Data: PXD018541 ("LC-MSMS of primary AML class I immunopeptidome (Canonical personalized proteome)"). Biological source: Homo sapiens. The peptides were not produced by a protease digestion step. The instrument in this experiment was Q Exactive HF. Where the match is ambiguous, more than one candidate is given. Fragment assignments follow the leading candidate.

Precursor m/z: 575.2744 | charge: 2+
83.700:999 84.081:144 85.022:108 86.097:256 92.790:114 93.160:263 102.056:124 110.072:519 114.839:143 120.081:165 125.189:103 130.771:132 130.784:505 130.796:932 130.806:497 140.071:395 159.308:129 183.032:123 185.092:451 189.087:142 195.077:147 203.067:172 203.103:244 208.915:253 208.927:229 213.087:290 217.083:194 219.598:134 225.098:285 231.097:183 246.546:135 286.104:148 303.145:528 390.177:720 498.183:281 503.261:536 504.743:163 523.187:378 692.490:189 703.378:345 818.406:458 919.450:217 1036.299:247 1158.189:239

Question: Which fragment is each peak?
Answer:
303.145 y2
390.177 y3
503.261 y4
703.378 y6
818.406 y7
919.450 y8
231.097 b2
213.087 b2-H2O
102.056 a1
203.103 a2
86.097 imm(L/I)
110.072 imm(H)
120.081 imm(F)

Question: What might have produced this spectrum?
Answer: ETTDSILSHF, 99%

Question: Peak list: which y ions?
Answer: y2, y3, y4, y6, y7 and y8.

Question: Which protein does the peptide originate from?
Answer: Microtubule-actin cross-linking factor 1, isoforms 1/2/3/4/5 (MACF1, Q9UPN3), residues 4084 to 4093.